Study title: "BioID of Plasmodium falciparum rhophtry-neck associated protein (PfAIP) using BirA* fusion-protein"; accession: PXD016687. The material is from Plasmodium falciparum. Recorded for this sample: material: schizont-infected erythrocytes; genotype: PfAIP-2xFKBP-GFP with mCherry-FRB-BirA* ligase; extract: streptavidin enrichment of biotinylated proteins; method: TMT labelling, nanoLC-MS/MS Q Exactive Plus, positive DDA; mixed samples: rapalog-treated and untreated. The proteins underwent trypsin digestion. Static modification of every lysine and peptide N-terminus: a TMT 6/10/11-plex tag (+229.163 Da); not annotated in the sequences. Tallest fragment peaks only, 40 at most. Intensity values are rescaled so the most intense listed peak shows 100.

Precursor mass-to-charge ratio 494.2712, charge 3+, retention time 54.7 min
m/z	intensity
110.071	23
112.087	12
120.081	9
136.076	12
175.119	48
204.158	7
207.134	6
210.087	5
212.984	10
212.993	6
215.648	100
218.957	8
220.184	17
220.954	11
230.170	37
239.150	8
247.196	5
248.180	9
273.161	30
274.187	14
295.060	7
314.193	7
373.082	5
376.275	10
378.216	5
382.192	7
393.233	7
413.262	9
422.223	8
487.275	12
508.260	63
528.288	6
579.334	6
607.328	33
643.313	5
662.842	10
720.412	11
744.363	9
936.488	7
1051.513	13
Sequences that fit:
- YDVLTDDVRR: 0.99
Mods: only the fixed ones; Calculated monoisotopic mass: 1479.7884 Da; Mass error: +2.2 ppm; Explained intensity: 70%; Backbone bonds with an ion: 7 of 9; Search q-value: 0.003; Species: Plasmodium falciparum
Peaks accounted for: immonium R-17 = 112.087, immonium Y = 136.076, y1 = 175.119, y3-17^2 = 207.134, y3^2 = 215.648, cleaved tag = 230.170, y4^2 = 273.161, y2-17 = 314.193, b1 = 393.233, y3-17 = 413.262, y8^2 = 487.275, b2 = 508.260, y4-17 = 528.288, a3 = 579.334, b3 = 607.328, y5-17 = 643.313, b4 = 720.412, y6-17 = 744.363, b6 = 936.488, b7 = 1051.513